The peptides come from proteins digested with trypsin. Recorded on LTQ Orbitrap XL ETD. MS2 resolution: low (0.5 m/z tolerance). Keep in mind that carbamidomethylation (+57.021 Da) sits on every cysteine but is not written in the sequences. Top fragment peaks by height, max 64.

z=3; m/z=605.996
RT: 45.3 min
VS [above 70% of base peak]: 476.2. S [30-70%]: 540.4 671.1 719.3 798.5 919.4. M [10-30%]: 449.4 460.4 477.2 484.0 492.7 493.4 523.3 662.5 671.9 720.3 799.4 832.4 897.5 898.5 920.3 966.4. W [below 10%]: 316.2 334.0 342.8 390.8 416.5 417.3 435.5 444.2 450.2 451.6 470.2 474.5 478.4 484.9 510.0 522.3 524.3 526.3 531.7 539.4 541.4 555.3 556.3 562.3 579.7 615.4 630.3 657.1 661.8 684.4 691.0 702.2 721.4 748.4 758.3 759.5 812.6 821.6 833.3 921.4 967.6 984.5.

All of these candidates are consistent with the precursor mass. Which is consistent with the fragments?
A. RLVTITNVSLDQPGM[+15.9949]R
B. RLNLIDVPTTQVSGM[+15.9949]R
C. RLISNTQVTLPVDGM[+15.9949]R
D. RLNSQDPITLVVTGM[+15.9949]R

A

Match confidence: very high, 98%
Assigned peaks:
| m/z | ion |
|---|---|
| 476.2 | y4 |
| 719.3 | y6 |
| 671.1 | b12(2+) |
| 540.4 | b10-18(2+) |
| 798.5 | b7 |
| 919.4 | y8 |
| 720.3 | y6 iso1 |
| 484.0 | b9-18(2+) |
| 897.5 | b8 |
| 449.4 | b8(2+) |
| 477.2 | y4 iso1 |
| 898.5 | b8 iso1 |
| 920.3 | y8 iso1 |
| 799.4 | b7 iso1 |
| 832.4 | y7 |
| 492.7 | b9(2+) |
| 460.4 | y8(2+) |
| 470.2 | b4 |
| 984.5 | b9 |
| 702.2 | y6-17 |
| 812.6 | b15-18(2+) |
| 833.3 | y7 iso1 |
| 684.4 | b6 |